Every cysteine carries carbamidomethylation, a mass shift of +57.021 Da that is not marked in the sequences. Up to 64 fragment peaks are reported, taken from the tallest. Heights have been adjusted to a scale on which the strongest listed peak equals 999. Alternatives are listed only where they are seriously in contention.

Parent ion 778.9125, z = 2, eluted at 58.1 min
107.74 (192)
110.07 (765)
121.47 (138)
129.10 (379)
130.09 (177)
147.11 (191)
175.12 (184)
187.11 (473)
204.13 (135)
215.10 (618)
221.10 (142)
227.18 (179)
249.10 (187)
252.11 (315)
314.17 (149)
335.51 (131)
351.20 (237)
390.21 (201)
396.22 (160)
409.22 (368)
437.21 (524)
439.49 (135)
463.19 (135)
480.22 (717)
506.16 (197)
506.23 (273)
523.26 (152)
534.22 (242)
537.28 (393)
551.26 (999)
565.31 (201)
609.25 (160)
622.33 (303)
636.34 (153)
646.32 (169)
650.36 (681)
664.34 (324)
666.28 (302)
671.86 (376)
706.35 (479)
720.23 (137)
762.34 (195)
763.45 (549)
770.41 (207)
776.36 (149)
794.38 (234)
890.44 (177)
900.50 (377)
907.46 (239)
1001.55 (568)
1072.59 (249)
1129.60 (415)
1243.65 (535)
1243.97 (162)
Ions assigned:
ion	m/z
imm. H	110.07
y1	175.12
a2	187.11
b2	215.10
IL internal	227.18
b3	314.17
y4	390.21
y5	537.28
y11++	565.31
y12++	622.33
y6	650.36
y13++	671.86
y7	763.45
b8-H2O	776.36
b8	794.38
b9-NH3	890.44
y8	900.50
b9	907.46
y9	1001.55
y10	1072.59
y11	1129.60
y12	1243.65
Peptide matches:
  E[+14.0157]AVNGATHILFASGR	90%
Mods: methylation on E1
Chemical formula: C68H109N21O21
Monoisotopic mass: 1555.8107 Da
Precursor mass error: -0.2 ppm
Intensity explained: 49%
Backbone bonds with an ion: 11 of 14
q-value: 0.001
Source protein: FAD/NAD(P)-binding domain-containing protein (ASPBRDRAFT_56657, A0A1L9UDZ1)
Stretches of unproven order: E1-A2, A12-G14

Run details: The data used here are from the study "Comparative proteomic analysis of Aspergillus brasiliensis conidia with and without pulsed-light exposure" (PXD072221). The analysed material came from Aspergillus brasiliensis CBS 101740. Recorded for this sample: strain: CBS 101740; material: conidia; treatment: pulsed light; dose: 1.24 J/cm2. The enzyme used for digestion was trypsin. Acquisition was done on Q Exactive HF.